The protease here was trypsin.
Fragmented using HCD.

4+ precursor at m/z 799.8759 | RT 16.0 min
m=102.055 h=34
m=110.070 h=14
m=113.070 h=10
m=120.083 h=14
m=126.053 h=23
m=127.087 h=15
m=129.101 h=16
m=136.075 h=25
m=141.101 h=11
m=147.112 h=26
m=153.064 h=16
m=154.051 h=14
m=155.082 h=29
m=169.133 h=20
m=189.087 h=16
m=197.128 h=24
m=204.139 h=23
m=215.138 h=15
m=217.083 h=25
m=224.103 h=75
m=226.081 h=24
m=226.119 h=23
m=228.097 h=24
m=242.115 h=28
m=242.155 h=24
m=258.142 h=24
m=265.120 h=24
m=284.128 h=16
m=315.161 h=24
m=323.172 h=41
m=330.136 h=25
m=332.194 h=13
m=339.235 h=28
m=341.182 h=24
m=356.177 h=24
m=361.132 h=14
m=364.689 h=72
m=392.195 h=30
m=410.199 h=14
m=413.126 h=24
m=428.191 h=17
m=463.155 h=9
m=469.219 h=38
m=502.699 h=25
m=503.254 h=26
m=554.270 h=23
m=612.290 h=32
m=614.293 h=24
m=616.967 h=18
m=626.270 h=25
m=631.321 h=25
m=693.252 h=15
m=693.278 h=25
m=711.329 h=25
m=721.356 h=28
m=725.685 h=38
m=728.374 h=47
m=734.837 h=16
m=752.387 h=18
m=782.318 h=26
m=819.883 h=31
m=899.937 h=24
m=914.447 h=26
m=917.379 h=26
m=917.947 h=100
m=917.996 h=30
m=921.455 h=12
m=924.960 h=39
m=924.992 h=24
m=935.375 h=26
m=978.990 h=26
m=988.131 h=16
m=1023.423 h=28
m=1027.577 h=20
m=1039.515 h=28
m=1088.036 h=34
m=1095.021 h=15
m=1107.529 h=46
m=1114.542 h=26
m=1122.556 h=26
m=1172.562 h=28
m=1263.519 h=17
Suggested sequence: SEGSSC[+71.0371]ALESPGSVPVGIC[+57.0215]HGSLGEPQGNQGK
Conf.: 0.70
Observed mass: 3195.474 Da
Peaks accounted for:
102.055  immonium E
110.070  immonium H
129.101  y1-H2O
147.112  y1
189.087  a2
217.083  b2
224.103  int(SPG-H2O)
242.115  int(SPG)
315.161  y3-NH3
332.194  y3
341.182  int(PGSV)
356.177  y7-NH3^2
361.132  b4
364.689  y7^2
428.191  int(QGNQ)
503.254  y5
612.290  y18^3
614.293  y6-NH3
631.321  y6
693.252  b7
711.329  y7-NH3
725.685  y22^3
728.374  y7
734.837  y14^2
819.883  y16^2
914.447  y9
917.379  b9-H2O
917.947  y18^2
935.375  b9
1039.515  y21^2
1088.036  y22^2
1114.542  y11
1122.556  y23-H2O^2
1263.519  b13